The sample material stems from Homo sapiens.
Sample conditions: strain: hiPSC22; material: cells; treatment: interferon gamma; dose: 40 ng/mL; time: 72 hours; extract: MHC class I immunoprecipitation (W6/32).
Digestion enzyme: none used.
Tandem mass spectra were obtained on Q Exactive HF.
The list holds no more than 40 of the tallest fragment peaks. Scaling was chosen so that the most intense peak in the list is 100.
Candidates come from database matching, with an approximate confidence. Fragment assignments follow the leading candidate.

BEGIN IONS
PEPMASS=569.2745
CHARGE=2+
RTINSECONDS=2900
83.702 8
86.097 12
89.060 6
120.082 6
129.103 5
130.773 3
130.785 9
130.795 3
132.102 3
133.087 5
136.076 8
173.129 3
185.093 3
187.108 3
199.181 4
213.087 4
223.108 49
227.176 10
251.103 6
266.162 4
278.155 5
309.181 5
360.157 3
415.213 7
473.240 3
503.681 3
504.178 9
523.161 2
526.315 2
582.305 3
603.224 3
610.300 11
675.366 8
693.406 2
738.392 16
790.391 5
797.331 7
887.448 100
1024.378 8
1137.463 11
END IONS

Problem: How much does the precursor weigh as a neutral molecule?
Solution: Evaluating 2 × (m/z − 1.00728) gives 1136.534 Da.

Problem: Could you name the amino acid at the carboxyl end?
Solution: Methionine, written M.

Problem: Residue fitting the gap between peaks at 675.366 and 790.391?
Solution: They sit 115.025 apart, and that matches aspartate (D) (residue mass 115.027).

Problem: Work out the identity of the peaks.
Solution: imm. L/I (86.10), imm. F (120.08), imm. Y (136.08), int(PD-CO) (185.09), int(PD) (213.09), a2 (223.11), b2 (251.10), int(HK) (266.16), y2 (278.16), int(PDF) (360.16), y3 (415.21), int(PDFL) (473.24), int(FLHK) (526.32), int(PDFLH) (610.30), y5 (675.37), int(PDFLHK) (738.39), y6 (790.39), y7 (887.45)

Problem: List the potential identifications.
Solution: SYPDFLHKM (0.99)

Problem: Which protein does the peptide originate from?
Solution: Zinc finger protein 644 (ZNF644, Q9H582), residues 828 to 836.

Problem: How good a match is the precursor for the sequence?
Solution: A theoretical m/z of 569.2735 puts the error at +1.7 ppm.

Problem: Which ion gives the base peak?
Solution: It is y7 at m/z 887.448: the last 7 residues (PDFLHKM), charge 1+.